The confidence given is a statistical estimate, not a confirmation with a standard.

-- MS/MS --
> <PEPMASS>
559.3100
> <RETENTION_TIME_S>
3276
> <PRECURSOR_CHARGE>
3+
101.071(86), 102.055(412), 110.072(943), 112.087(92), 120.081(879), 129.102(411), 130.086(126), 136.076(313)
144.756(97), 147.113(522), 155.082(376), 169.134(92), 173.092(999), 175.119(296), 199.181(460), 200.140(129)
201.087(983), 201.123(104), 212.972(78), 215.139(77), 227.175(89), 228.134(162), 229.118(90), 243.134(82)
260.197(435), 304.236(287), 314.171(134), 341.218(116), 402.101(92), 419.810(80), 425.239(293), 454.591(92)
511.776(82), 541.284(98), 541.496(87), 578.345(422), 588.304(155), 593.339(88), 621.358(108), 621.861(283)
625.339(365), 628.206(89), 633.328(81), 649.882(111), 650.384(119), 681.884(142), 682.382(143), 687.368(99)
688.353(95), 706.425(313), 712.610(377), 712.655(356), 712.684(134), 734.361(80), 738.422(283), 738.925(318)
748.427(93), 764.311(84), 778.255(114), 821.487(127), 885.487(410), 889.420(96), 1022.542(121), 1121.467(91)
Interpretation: AELINIHHLM[+15.9949]VELK (prob. 0.90)
Explained intensity: 52%
From protein: Vacuolar protein sorting-associated protein 52 homolog (VPS52, Q8N1B4)
Protein positions: 704-717
Organism: Homo sapiens
Measured neutral mass: 1674.908 Da
Order not fixed by the main ion series: A1-E2, N5-I6, L9-E12
Annotated peaks:
y1 147.113
y2 260.197
y6 748.427
y7 885.487
y8 1022.542
y8++ 511.776
y10++ 625.339
y11++ 681.884
y12++ 738.422
b2 201.087
b3 314.171
y1-H2O 129.102
y1-NH3 130.086
y7-CH4SO 821.487
y10-CH4SO++ 593.339
y11-CH4SO++ 649.882
y12-CH4SO++ 706.425
a2 173.092
internal-LIN 341.218
E immonium 102.055
H immonium 110.072
y11-CH4SO++ 13C 650.384
y11++ 13C 682.382
y12++ 13C 738.925

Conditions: The sample under study is from Homo sapiens. The sample: strain: HEK293; material: cells; fraction: 05. The peptides result from digestion with trypsin. Method used for fragmentation: HCD.